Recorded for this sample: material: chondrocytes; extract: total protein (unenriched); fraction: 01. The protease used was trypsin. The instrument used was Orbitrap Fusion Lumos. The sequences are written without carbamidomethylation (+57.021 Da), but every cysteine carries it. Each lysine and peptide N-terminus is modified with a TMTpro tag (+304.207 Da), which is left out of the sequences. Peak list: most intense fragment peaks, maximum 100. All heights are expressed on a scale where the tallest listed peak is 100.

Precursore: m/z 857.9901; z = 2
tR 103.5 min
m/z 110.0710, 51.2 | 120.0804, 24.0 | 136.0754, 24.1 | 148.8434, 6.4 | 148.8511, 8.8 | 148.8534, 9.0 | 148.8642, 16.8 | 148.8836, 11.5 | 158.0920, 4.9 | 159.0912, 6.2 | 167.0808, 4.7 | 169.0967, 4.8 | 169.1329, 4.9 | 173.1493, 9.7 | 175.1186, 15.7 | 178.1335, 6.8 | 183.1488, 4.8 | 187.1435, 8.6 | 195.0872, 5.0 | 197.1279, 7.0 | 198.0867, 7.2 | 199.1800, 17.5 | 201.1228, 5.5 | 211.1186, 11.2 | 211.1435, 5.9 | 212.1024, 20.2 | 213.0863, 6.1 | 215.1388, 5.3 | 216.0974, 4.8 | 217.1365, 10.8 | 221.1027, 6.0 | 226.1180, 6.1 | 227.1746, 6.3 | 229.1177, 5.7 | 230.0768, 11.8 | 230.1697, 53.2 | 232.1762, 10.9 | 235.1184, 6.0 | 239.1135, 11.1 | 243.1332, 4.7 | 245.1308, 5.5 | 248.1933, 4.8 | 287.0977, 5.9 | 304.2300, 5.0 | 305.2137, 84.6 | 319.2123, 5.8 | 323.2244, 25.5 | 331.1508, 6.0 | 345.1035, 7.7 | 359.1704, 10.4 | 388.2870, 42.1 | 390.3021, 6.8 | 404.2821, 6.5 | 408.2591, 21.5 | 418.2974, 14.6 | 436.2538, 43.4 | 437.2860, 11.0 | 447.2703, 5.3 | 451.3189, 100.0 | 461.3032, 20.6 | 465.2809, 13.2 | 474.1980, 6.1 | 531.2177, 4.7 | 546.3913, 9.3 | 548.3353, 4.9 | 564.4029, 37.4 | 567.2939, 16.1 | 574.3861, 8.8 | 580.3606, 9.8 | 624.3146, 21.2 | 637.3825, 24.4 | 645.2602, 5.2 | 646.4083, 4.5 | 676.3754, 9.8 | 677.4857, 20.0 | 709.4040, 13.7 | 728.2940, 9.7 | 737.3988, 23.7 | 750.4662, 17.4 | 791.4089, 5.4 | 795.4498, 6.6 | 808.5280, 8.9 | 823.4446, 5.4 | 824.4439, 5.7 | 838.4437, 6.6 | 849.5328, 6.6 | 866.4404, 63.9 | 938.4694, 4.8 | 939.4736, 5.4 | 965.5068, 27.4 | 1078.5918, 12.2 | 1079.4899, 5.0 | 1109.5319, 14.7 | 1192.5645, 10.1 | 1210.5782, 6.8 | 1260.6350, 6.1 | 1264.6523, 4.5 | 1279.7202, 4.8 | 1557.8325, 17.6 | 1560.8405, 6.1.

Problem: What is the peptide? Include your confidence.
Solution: MMGLEVLGEK
Est. probability: 99%

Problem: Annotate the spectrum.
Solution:
305.2137	whole tag
408.2591	a1
436.2538	b1
451.3189	y1
567.2939	b2
580.3606	y2
624.3146	b3
637.3825	y3
709.4040	a4
737.3988	b4
750.4662	y4
838.4437	a5
849.5328	y5
866.4404	b5
965.5068	b6
1078.5918	b7
1264.6523	b9
1279.7202	y9

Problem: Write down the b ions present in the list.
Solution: b1, b2, b3, b4, b5, b6, b7 and b9.

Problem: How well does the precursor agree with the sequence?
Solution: Referenced to the computed m/z of 857.9900, the error is +0.1 ppm.